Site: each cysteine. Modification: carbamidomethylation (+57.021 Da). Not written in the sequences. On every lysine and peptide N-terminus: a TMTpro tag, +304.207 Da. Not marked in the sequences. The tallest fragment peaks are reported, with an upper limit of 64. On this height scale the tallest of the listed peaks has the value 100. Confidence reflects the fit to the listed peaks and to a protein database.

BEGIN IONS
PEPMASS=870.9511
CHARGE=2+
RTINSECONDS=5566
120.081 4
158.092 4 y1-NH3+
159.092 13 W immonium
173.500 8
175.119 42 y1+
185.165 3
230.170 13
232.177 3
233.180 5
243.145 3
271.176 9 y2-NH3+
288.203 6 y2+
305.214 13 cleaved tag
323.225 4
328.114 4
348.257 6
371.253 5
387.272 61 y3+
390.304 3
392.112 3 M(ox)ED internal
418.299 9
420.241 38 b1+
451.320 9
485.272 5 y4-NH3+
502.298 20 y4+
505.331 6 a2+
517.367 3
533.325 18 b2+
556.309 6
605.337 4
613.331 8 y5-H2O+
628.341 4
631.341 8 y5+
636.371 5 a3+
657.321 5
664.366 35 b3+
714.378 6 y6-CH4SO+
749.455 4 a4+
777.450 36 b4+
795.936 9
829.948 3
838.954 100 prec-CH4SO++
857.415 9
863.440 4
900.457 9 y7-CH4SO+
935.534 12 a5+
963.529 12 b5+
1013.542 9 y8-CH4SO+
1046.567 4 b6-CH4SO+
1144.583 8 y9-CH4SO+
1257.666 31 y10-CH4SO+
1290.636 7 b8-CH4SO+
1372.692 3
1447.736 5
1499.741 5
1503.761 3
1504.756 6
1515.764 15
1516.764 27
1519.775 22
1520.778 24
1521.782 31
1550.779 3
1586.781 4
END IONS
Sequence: DLMLWM(ox)EDVIR
Confidence in the match: almost certain, 99%
Could also be: none
Molecular formula: C71[13C]7H126N16[15N]2O22S2
Precursor error: -2.0 ppm
Backbone bonds with an ion: 10 of 10
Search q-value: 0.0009
Observed mass: 1739.888 Da
Residues the ladder does not order: none

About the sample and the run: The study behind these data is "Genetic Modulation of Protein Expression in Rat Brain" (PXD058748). Source organism: Rattus norvegicus. Sample conditions: material: whole brain. Digest: trypsin. MS2 spectra: HCD, acquired on Orbitrap Fusion.